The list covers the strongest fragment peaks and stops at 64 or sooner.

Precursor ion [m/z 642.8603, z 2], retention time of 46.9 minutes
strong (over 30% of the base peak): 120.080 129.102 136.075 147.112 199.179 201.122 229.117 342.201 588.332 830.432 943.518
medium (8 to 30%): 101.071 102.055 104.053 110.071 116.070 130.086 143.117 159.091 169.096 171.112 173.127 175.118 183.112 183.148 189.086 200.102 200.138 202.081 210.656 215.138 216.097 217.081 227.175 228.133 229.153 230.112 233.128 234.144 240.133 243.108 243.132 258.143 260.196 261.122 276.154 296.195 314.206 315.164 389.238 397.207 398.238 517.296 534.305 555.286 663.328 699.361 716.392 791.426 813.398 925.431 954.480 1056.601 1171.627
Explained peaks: imm(Q) at 101.071, imm(E) at 102.055, y1-H2O at 129.102, y1-NH3 at 130.086, y1 at 147.112, LL-CO internal at 199.179, QA internal at 200.102, LN-CO internal at 200.138, a2 at 201.122, LE-CO internal at 215.138, LL internal at 227.175, LN internal at 228.133, b2 at 229.117, NQ internal at 243.108, LE internal at 243.132, y2-H2O at 258.143, y2 at 276.154, a3 at 314.206, b3 at 342.201, y3 at 389.238, y4 at 517.296, y5 at 588.332, y6-NH3 at 699.361, y6 at 716.392, y7 at 830.432, y8 at 943.518, y9 at 1056.601, y10 at 1171.627
Candidate peptides: {"IDLLNQAQLEK": "firm, 99%"}
Modifications: none
Intensity explained: 57%
Bond coverage: 10 of 10
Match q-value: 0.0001

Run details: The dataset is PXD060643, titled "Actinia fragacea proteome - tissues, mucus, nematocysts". Material from Actinia fragacea was analysed. Conditions of this sample: extract: SDT buffer protein extract, trypsin digest. The sample was digested using trypsin. Instrument used: Q Exactive HF. Fragmentation used: HCD.